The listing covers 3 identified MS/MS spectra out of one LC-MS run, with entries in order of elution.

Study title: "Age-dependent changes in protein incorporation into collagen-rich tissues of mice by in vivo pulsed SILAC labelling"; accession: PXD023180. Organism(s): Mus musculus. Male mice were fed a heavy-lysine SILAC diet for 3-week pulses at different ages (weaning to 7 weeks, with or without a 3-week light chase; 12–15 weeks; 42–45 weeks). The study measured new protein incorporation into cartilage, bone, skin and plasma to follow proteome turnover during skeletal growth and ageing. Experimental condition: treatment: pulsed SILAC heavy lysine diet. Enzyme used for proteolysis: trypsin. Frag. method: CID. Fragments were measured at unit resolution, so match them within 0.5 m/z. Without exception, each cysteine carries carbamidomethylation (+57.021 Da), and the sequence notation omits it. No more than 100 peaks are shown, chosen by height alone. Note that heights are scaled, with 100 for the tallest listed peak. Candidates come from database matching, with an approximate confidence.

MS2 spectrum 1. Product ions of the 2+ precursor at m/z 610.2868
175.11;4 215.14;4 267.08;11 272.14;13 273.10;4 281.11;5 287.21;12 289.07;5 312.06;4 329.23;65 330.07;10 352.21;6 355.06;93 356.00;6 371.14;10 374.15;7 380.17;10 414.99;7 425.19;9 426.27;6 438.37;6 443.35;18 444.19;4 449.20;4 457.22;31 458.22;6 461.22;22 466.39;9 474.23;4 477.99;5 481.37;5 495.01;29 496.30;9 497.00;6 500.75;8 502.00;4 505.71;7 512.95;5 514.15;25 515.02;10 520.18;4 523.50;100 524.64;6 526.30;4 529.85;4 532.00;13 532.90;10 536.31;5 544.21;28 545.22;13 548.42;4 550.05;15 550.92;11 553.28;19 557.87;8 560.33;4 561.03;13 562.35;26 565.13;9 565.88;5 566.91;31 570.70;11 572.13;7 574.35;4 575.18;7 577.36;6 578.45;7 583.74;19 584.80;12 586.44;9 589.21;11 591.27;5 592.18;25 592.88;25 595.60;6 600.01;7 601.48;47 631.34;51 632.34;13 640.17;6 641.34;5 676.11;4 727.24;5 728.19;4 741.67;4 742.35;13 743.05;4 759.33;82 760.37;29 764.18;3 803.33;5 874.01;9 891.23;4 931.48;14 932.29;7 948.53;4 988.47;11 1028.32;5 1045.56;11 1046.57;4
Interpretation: SSGGGDQSSKGPR
P(correct): 0.99
Protein match: Keratin, type I cytoskeletal 10 (Krt10, P02535)
Peak assignments:
272.14,y2
289.07,b4
329.23,y3
380.17,y7++
457.22,y4
458.22,y4 13C
461.22,b6
466.39,y9++
495.01,y10++
523.50,y11++ or b12++
526.30,y5-H2O
544.21,y5
545.22,y5 13C
566.91,y12++
572.13,b7-NH3
589.21,b7
601.48,precursor-H2O++
631.34,y6
632.34,y6 13C
676.11,b8
742.35,y7-NH3
759.33,y7
760.37,y7 13C
891.23,b10
931.48,y9
932.29,y9 13C
948.53,b11
988.47,y10
1045.56,y11 or b12

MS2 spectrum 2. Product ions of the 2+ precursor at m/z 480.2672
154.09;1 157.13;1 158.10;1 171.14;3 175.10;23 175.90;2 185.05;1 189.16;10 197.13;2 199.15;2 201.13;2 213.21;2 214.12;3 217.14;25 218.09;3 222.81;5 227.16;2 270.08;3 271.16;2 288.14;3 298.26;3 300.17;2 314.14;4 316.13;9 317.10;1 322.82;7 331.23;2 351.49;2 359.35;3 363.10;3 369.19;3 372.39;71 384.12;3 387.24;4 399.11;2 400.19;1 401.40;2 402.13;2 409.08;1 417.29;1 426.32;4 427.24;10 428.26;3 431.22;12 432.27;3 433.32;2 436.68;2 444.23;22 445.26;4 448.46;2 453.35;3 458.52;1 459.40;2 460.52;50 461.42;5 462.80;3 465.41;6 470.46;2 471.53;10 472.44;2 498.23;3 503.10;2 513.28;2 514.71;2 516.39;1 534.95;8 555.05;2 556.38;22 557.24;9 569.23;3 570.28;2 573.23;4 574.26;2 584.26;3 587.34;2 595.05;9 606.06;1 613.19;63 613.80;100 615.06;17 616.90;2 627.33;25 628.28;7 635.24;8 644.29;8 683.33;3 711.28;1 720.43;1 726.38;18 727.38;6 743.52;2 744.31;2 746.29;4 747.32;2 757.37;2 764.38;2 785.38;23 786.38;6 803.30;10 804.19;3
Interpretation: SEVAELRR
P(correct): 0.99
Peak assignments:
175.10,y1
189.16,a2
217.14,b2
288.14,a3
316.13,b3
331.23,y2
369.19,b4-H2O
372.39,y6++
387.24,b4
427.24,y3-NH3
428.26,y3-NH3 13C
444.23,y3
445.26,y3 13C
471.53,precursor-H2O++
498.23,b5-H2O
556.38,y4-NH3
557.24,y4-NH3 13C
573.23,y4
627.33,y5-NH3
628.28,y5-NH3 13C
644.29,y5
726.38,y6-NH3
727.38,y6-NH3 13C
743.52,y6
785.38,b7
786.38,b7 13C

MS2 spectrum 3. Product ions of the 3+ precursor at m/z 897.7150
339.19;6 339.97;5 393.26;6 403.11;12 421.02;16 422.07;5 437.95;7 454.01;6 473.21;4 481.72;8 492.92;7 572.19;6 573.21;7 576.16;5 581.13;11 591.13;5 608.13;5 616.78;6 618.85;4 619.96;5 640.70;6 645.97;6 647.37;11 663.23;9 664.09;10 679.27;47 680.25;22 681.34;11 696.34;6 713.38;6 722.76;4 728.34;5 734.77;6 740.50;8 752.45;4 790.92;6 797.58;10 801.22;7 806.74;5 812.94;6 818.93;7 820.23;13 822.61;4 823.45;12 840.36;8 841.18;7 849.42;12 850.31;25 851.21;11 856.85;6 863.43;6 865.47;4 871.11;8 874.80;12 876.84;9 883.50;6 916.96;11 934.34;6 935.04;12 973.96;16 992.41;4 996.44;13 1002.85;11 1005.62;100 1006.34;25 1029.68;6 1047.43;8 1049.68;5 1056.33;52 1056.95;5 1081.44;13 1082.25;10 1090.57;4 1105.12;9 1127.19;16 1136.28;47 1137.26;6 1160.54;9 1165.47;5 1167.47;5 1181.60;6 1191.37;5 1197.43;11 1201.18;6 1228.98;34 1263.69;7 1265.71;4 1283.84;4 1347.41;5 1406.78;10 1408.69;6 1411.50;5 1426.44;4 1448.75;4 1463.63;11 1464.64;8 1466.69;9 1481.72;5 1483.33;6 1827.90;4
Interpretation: M[Oxidation]SGECTPNVSVSVSTSHTSM[Oxidation]SGSSSR
P(correct): 0.90
Protein match: Keratin, type II cytoskeletal 1 (Krt1, P04104)
Peak assignments:
403.11,b4-H2O
421.02,b4
422.07,b4 13C
581.13,b5
664.09,y13++ or b6-H2O
850.31,y17++
973.96,b19-H2O++
992.41,b9
996.44,y20-H2O++
1005.62,y20++
1056.33,y21++ or b20++
1127.19,y22-H2O++
1136.28,y22++
1160.54,b11-H2O
1228.98,y24++
1265.71,b12